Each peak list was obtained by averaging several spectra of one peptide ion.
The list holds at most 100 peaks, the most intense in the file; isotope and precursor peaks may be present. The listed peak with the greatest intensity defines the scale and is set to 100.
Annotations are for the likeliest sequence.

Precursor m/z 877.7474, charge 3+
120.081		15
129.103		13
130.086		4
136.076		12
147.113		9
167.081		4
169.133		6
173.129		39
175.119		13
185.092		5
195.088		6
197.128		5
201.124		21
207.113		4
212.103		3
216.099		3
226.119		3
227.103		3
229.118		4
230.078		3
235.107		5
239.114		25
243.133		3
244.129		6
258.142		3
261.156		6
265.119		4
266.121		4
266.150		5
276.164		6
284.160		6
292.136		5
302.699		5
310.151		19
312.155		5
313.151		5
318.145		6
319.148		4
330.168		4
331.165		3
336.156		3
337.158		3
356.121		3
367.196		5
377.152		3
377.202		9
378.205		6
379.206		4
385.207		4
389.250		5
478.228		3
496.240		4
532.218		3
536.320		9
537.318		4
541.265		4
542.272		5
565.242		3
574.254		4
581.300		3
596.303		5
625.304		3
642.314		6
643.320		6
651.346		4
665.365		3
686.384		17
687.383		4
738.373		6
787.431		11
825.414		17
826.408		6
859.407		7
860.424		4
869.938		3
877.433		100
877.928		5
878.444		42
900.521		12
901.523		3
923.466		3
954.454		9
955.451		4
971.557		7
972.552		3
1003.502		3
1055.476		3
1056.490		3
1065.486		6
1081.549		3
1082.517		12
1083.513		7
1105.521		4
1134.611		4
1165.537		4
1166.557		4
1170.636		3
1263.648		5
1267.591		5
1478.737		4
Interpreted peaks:
173.129 a(2)
201.124 b(2)
825.414 y(7)
120.081 F immonium
175.119 y(1)
1082.517 y(9)
536.320 y(4)
954.454 y(8)
1083.513 y(9) iso1
826.408 y(7) iso1
276.164 y(2)
738.373 y(6)
1065.486 y(9)-NH3
284.160 int(PSV)
266.150 int(PSV-H2O)
313.151 int(TQT-H2O)
389.250 y(3)
312.155 b(3)-H2O
651.346 y(5)
955.451 y(8) iso1
1166.557 y(10)-CH4SO iso1
1165.537 y(10)-CH4SO
385.207 int(PSVT)
496.240 b(5)-H2O
330.168 b(3)
537.318 y(4) iso1
331.165 int(TQT)
377.152 int(TM(+15.99)Q)
Interpretation: TVEPSVTQTLMNTM(+15.99)QESSDFLTR (80%); else TVEPSVTQTLM(+15.99)NTMQESSDFLTR (20%)
The fragments leave the site open.

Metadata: The sample was obtained from Escherichia coli. Ion dissociation was performed by HCD.